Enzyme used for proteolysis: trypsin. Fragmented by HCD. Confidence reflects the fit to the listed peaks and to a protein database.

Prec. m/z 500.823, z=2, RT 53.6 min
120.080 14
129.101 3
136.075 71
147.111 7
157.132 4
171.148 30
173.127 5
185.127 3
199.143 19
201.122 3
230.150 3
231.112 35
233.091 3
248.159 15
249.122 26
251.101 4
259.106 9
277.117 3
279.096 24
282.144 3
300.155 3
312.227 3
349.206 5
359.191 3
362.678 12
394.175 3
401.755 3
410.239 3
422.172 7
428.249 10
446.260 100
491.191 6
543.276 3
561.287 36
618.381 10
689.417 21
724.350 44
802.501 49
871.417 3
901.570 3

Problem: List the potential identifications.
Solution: VVLAASIVTK [0.99]

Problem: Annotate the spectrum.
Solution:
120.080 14 ?
129.101 3 y1-H2O+
136.075 71 ?
147.111 7 y1+
157.132 4 ?
171.148 30 a2+
173.127 5 ?
185.127 3 ?
199.143 19 b2+
201.122 3 ?
230.150 3 y2-H2O+
231.112 35 ?
233.091 3 ?
248.159 15 y2+
249.122 26 ?
251.101 4 ?
259.106 9 ?
277.117 3 ?
279.096 24 ?
282.144 3 ?
300.155 3 ?
312.227 3 b3+
349.206 5 ?
359.191 3 ?
362.678 12 ?
394.175 3 ?
401.755 3 y8++
410.239 3 ?
422.172 7 ?
428.249 10 ?
446.260 100 ?
491.191 6 ?
543.276 3 ?
561.287 36 ?
618.381 10 y6+
689.417 21 y7+
724.350 44 ?
802.501 49 y8+
871.417 3 ?
901.570 3 y9+

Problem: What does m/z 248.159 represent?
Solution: mz=248.159; ion=y2+; description=the last 2 residues (TK), charge 1+

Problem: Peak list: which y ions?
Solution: y1, y2, y6, y7, y8 and y9.

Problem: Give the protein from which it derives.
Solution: Cytoplasm protein (Rt10032_c15g5565, A0A511KMF0, Rhodotorula toruloides), residues 1373 to 1382 (other genes whose proteins hold it: 1).